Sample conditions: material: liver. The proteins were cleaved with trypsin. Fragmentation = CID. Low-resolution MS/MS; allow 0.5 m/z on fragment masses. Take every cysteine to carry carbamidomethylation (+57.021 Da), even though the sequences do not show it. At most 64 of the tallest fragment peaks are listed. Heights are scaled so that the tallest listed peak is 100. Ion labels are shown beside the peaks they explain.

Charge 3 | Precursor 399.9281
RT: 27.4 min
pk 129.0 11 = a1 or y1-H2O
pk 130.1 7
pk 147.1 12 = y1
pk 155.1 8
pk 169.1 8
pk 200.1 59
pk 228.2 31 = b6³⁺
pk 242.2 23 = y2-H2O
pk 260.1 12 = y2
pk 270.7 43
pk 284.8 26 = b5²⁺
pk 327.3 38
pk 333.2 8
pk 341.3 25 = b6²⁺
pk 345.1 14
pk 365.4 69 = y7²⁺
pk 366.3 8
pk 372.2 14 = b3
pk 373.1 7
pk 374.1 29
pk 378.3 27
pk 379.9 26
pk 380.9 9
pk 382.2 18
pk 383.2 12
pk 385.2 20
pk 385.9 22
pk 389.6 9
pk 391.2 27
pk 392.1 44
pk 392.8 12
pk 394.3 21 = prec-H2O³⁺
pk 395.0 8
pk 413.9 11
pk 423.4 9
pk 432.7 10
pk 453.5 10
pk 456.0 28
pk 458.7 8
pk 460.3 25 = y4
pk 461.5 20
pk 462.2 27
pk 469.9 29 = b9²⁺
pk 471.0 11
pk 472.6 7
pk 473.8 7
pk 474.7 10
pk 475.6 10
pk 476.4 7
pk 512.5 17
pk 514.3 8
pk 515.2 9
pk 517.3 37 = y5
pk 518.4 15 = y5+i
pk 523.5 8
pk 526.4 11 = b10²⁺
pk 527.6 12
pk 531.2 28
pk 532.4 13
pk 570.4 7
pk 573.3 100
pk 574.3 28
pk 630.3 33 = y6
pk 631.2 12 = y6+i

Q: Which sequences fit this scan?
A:
1. RSKPVLGSIIK 99%

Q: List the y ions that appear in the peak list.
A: y1, y2, y4, y5, y6 and y7.

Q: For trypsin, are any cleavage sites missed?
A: Missed sites: 1, after R1.